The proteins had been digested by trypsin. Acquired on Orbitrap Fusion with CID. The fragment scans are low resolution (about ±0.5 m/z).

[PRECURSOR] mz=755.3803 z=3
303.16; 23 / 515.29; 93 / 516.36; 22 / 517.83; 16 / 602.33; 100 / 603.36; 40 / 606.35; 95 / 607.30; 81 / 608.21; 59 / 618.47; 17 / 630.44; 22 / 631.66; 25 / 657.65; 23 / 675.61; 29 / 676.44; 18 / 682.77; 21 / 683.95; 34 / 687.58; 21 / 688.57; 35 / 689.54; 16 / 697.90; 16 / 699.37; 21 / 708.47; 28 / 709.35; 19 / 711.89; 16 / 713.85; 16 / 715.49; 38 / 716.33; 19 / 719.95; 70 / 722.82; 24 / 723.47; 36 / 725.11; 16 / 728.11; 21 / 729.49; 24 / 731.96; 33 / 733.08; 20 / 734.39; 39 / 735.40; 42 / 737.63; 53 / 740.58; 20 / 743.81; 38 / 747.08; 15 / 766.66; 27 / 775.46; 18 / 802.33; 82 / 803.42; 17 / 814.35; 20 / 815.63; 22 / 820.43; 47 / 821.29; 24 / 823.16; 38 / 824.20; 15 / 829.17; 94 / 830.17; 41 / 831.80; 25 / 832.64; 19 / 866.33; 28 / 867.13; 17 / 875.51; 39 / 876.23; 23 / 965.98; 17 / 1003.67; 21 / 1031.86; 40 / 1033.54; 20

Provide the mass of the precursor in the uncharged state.
It comes to 2263.119 Da, via (m/z − 1.00728) × 3.

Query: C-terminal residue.
Arginine [R].

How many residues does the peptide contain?
Residue count: 21.

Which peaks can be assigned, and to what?
303.16 -> y2 +QR, 515.29 -> y4 +PD, 602.33 -> y5 +S, 715.49 -> y6 +L, 802.33 -> y7 +S, 1031.86 -> y19++, 675.61 -> b13++, 775.46 -> b15++ +LS, 831.80 -> b16++ +L, 875.51 -> b17++ +S, 731.96 -> b14++ or y20+++, 516.36 -> y4 M+1, 716.33 -> y6 M+1, 803.42 -> y7 M+1

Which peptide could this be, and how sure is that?
AMPETRIDGFSGSLSLSPDQR (confidence 99%)

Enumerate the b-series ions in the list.
b13, b15, b16 and b17.

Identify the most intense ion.
The peak at m/z 602.33 is assigned to y5, which represents the last 5 residues (SPDQR), charge 1+.